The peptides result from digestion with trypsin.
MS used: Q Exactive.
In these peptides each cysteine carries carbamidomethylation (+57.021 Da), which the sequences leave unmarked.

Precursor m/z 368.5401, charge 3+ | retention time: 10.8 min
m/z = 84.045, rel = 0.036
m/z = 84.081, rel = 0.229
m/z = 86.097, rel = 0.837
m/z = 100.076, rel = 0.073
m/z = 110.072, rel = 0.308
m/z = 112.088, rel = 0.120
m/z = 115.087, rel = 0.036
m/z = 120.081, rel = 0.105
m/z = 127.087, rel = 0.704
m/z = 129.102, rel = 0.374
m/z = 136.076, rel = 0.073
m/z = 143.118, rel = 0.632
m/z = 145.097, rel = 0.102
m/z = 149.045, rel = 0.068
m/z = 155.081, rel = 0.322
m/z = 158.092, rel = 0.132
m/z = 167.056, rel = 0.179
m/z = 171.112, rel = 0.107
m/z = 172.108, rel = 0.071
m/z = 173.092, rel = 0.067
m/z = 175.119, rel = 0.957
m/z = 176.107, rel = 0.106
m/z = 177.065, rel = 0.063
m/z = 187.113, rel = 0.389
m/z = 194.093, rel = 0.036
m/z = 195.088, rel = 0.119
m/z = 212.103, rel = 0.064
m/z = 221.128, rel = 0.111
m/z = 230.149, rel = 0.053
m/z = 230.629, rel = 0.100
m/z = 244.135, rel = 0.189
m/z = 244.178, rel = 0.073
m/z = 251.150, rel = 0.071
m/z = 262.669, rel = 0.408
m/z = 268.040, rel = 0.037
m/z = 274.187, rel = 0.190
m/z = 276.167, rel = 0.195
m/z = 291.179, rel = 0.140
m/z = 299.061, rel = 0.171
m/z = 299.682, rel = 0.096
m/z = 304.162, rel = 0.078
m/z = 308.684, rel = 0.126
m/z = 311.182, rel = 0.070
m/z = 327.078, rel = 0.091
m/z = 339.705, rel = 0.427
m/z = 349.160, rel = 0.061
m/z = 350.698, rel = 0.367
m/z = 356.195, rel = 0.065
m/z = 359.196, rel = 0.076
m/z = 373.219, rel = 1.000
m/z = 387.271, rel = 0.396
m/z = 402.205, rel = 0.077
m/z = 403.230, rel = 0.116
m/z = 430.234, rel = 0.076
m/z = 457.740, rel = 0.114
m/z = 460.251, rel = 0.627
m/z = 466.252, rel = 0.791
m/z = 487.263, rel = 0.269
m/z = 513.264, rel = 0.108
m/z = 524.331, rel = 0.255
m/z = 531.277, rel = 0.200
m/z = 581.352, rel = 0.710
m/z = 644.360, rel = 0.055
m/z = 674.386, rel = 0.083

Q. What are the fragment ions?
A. 175.119 is y1 | 276.167 is y2 | 373.219 is y3 | 187.113 is y3++ | 460.251 is y4 | 230.629 is y4++ | 674.386 is y6 | 173.092 is b2 | 430.234 is b4 | 531.277 is b5 | 644.360 is b6 | 158.092 is y1-NH3 | 356.195 is y3-NH3 | 155.081 is b2-H2O | 513.264 is b5-H2O | 145.097 is a2 | 84.045 is E-H2O immonium | 84.081 is K-NH3 immonium | 86.097 is L/I immonium | 112.088 is R-NH3 immonium

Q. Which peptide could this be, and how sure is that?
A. ATKETLSPTR
Est. probability: 0.99

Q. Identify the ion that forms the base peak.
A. The ion at m/z 373.219 is y3, corresponding to the last 3 residues (PTR), charge 1+.